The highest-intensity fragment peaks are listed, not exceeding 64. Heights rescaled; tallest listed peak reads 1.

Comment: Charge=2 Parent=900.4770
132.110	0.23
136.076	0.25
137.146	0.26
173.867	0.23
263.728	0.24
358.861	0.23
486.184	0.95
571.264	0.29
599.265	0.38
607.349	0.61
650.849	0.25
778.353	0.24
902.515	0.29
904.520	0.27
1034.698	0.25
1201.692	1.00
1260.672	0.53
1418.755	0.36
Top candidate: DPSDAIPSIPSIPISYK
Conf.: 0.90
Alternative assignments: -
Formula: C82H130N18O27; Calculated mass: 1798.9353 Da; Intensity explained: 51%; Cleavages seen: 4 of 16; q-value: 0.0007; From protein: DNA, SC003 (AO090003000972, Q2UK33); Precursor neutral mass: 1798.939 Da
Peak annotations:
  607.349 y5
  904.520 y8
  1201.692 y11
  486.184 b5
  599.265 b6
  136.076 imm. Y

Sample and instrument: The study's record names Lathyrus oleraceus and Aspergillus oryzae RIB40. Sample details: material: aqueous extract of colonized pea; time: 7 days; medium: whole yellow pea (solid-state fermentation). Proteins were digested with trypsin. Instrument of acquisition: Orbitrap Exploris 480.